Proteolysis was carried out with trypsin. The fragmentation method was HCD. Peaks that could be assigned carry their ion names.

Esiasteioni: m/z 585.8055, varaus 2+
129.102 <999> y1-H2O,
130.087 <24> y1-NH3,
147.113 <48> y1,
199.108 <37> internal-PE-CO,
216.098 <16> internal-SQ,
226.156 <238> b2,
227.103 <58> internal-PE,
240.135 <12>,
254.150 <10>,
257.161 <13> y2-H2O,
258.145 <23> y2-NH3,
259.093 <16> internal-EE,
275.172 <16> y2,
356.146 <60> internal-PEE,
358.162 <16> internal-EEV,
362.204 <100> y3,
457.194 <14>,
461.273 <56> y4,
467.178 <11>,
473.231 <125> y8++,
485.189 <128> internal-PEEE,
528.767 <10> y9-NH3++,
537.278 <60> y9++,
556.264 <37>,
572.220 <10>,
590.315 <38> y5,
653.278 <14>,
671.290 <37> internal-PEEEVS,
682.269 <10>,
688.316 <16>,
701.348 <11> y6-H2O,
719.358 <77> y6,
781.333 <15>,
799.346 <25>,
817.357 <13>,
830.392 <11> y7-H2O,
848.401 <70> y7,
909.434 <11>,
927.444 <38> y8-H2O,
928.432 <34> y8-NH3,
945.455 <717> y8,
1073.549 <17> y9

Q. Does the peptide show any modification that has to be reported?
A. No.

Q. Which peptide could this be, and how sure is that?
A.
- PKPEEEVSQK (0.99)

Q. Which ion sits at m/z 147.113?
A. The peak at m/z 147.113 is y1: the last residue (K), charge 1+.

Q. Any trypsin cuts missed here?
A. Missed sites: 0.